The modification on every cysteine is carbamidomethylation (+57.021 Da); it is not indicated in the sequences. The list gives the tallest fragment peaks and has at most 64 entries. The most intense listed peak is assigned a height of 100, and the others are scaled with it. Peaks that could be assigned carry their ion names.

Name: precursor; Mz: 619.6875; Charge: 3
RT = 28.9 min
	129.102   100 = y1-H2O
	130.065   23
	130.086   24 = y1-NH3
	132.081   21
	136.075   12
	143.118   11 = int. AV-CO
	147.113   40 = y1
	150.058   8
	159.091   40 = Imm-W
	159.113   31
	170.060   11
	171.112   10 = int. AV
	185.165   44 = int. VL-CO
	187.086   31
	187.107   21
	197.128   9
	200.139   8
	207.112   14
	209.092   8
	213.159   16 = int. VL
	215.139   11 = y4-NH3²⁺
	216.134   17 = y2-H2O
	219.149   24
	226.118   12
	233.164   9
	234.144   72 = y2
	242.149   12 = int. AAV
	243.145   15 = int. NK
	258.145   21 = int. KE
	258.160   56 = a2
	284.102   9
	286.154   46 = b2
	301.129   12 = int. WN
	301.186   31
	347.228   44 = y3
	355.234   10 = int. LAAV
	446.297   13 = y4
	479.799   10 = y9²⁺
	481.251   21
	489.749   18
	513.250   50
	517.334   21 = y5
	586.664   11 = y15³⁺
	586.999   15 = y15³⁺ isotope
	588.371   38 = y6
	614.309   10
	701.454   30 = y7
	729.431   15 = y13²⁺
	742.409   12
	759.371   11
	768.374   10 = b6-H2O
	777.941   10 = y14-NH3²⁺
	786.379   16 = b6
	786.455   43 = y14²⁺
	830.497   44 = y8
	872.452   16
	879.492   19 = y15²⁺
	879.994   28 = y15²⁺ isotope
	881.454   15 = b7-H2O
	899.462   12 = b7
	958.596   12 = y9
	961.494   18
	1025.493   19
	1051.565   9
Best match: VWNKEELKELAAVLSK
Estimated confidence: confident
Formula: C85H141N21O25
Precursor error: -0.0 ppm
Backbone bonds with an ion: 13 of 15
Protein match: cysteine-S-conjugate beta-lyase (COPRO5265_1490, B5Y668)
Organism: Coprothermobacter proteolyticus
Order not fixed by the main ion series: K4-E6

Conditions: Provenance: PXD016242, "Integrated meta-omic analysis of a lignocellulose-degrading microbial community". The sample: organism: SEM1b microbial consortium (Ruminiclostridium thermocellum, Coprothermobacter proteolyticus, Methanothermobacter thermautotrophicus and others); material: cells from culture; medium: spruce cellulose medium; time: 18 h. Proteolytic enzyme: trypsin. The fragmentation method was HCD, and the measurements were made on Q Exactive.